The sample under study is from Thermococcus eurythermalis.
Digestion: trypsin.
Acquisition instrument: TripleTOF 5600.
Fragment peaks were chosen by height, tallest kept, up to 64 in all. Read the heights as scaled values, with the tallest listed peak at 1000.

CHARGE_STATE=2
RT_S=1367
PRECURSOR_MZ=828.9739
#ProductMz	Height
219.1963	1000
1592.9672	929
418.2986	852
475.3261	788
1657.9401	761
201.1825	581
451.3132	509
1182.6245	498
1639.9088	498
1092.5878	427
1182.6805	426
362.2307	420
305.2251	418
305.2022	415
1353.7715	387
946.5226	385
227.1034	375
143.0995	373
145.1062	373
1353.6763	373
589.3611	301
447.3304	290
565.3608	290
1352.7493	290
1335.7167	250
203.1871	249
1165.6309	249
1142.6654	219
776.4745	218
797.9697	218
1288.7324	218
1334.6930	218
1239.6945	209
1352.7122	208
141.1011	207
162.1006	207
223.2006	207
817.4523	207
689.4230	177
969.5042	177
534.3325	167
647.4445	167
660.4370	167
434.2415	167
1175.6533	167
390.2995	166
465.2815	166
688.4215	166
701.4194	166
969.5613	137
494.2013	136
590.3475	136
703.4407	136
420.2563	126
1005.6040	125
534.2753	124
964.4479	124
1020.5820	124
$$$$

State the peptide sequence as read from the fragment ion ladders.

The precursor ion (m/z 828.9739, charge 2+) has a neutral mass of 1655.933 Da.

The y ions, taken from the C-terminus, build up from water plus a proton (19.018):
y1 451.3132: +432.2954 = K(+304.21)
y? 969.5042: +518.1910 = a gap that this step does not resolve
y? 1182.6245: +213.1203 = a gap consistent with G + R, or N + V
Mass difference, last y ion to MH+: 474.32 = a gap consistent with A + V, or G + L/I, after taking off the terminal +304.21

The b ladder begins at 1.007 (a proton) and is read from the N-terminus:
b1 418.2986: +417.2913 = L/I with the terminal +304.21
b2 475.3261: +57.0275 = G
b3 589.3611: +114.0350 = N
b4 688.4215: +99.0604 = V
b5 817.4523: +129.0308 = E

Joining the ladders at b 817.4523 and y 451.3132: 389.18 = a gap that this step does not resolve

So far the sequence reads (itraq8)-LGNVE[389.18]K(itraq8), with masses in place of the unread parts. L is written for L/I.

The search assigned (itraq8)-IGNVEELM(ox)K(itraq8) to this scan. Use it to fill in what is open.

389.18 = ELM(ox) (calculated 389.162)
Its calculated mass is 1655.938 Da, and the precursor gives 1655.933.

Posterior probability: 99%
Peak assignments:
mz,ion
418.2986,b1
475.3261,b2
451.3132,y1
1182.6245,y7
946.5226,b6
589.3611,b3
447.3304,a2
1165.6309,y7-NH3
776.4745,y4-CH4SO
1239.6945,y8
817.4523,b5
969.5042,y5
647.4445,y3-CH4SO
660.4370,a4
1175.6533,y8-CH4SO
390.2995,a1
688.4215,b4